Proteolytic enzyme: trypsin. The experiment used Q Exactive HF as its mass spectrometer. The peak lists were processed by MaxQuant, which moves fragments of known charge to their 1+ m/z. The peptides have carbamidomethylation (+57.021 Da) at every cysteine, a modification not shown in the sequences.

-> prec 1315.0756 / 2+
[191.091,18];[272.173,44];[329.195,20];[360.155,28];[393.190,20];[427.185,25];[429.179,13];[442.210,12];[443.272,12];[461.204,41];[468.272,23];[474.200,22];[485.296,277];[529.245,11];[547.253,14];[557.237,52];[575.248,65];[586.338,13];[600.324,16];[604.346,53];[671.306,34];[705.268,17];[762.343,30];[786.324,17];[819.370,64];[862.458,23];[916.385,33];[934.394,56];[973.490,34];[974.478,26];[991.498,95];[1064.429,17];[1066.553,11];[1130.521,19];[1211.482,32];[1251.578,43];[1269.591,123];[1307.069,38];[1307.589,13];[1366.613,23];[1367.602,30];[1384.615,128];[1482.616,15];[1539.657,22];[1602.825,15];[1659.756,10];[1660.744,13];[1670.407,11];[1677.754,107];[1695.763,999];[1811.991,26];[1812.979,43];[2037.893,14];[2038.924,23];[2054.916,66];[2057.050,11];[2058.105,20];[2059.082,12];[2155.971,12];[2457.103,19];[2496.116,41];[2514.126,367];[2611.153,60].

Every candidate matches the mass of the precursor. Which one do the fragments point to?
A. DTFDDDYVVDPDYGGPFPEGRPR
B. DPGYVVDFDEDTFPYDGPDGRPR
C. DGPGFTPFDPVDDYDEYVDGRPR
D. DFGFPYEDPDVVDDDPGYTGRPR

It's C: DGPGFTPFDPVDDYDEYVDGRPR. A count of matched b and y ions gives 3 for A, 4 for B, 17 for C and 4 for D.

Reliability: 0.99
Ions assigned:
* 272.173 = y2
* 360.155 = int. PFD
* 427.185 = int. DPVD
* 461.204 = int. TPFD
* 468.272 = y4-NH3
* 474.200 = b5
* 485.296 = y4
* 547.253 = a6
* 557.237 = b6-H2O
* 575.248 = b6
* 600.324 = y5
* 671.306 = int. PFDPVD
* 819.370 = b8
* 862.458 = y7
* 916.385 = b9-H2O
* 934.394 = b9
* 973.490 = y8-H2O
* 974.478 = y8-NH3
* 991.498 = y8
* 1130.521 = b11
* 1251.578 = y10-H2O
* 1269.591 = y10
* 1366.613 = y11-H2O
* 1367.602 = y11-NH3
* 1384.615 = y11
* 1482.616 = y12-NH3
* 1677.754 = y14-H2O
* 1695.763 = y14
* 2037.893 = y17-NH3
* 2054.916 = y17
* 2155.971 = y18
* 2457.103 = y21
* 2496.116 = y22-H2O
* 2514.126 = y22